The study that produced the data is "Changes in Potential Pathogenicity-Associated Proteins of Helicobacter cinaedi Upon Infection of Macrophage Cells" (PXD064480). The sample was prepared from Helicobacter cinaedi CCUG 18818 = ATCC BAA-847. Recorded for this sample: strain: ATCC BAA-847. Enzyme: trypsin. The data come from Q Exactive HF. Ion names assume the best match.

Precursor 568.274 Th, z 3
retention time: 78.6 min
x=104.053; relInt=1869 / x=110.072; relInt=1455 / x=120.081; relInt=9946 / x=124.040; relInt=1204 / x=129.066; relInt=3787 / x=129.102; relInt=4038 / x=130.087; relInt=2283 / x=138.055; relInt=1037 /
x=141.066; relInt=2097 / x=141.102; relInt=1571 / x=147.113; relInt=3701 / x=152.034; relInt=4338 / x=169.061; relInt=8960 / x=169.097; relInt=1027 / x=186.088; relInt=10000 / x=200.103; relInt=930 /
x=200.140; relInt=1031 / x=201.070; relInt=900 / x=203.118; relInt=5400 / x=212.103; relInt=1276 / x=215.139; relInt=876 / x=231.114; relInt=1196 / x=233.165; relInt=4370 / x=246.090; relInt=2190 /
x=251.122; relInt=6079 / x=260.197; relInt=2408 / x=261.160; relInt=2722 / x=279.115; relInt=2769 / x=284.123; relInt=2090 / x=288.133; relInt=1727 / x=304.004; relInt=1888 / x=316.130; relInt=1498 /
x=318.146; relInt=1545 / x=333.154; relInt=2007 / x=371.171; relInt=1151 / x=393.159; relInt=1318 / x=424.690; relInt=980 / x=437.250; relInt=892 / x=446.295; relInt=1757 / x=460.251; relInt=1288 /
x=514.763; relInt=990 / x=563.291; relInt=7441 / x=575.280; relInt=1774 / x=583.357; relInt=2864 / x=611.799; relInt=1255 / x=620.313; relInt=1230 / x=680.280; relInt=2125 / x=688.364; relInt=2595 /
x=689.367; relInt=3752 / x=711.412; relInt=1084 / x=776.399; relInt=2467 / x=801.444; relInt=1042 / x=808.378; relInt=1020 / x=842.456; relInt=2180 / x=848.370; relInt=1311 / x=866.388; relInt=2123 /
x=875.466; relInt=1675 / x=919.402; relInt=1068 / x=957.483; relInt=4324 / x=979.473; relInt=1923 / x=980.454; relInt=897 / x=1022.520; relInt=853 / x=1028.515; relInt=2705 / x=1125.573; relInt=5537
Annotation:
- y1+, 147.11
- y2+, 260.20
- y4+, 446.30
- y5+, 583.36
- y6+, 711.41
- y7+, 842.46
- y8+, 957.48
- y9+, 1028.52
- y9++, 514.76
- y10+, 1125.57
- y10++, 563.29
- y11++, 620.31
- b2+, 186.09
- b3+, 333.15
- y1-H2O+, 129.10
- y1-NH3+, 130.09
- y4-NH3++, 215.14
- y11-NH3++, 611.80
- b2-NH3+, 169.06
- b3-NH3+, 316.13
- internal-PA-CO, 141.10
- internal-PA, 169.10
- internal-NP, 212.10
- internal-MN, 246.09
- internal-FM-CO, 251.12
- internal-FM, 279.12
- internal-PAD, 284.12
- internal-FMN, 393.16
- internal-HSVL, 437.25
- internal-PADMQH, 680.28
- imm M, 104.05
- imm H, 110.07
- imm F, 120.08
Candidates, best first:
1. GQFMNPADMQHSVLK (0.99)
Modified residues: none; Formula: C73H115N21O22S2; Calculated mass: 1701.7967 Da; Share of listed intensity explained: 63%; Cleavages seen: 12 of 14; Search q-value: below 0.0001